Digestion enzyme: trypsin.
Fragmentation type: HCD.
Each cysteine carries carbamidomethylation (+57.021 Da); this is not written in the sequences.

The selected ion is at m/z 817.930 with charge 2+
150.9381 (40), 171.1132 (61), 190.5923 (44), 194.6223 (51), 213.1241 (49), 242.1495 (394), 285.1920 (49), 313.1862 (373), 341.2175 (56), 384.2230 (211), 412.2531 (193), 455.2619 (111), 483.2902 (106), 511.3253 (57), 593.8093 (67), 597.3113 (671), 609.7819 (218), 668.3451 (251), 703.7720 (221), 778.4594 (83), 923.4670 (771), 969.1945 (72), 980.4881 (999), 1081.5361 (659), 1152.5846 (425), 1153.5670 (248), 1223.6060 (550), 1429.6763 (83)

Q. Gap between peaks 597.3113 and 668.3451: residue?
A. A difference of 71.0338 is observed; it matches alanine (A), residue mass 71.0371.

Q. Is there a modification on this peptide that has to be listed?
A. The answer is no.

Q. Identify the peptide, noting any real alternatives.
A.
1. AVAAVAATGPASAPGPGGGR - 0.90

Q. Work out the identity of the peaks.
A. y7 (597.3113), y8 (668.3451), y11 (923.4670), y12 (980.4881), y13 (1081.5361), y14 (1152.5846), y15 (1223.6060), b2 (171.1132), b3 (242.1495), b4 (313.1862), b5 (412.2531), b6 (483.2902), a4 (285.1920), int. VAAV (341.2175)

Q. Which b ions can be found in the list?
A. b2, b3, b4, b5 and b6.

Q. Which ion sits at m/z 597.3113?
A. What appears at m/z 597.3113 is y7, namely the last 7 residues (PGPGGGR), charge 1+.

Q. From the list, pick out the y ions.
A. y7, y8, y11, y12, y13, y14 and y15.

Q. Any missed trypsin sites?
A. None.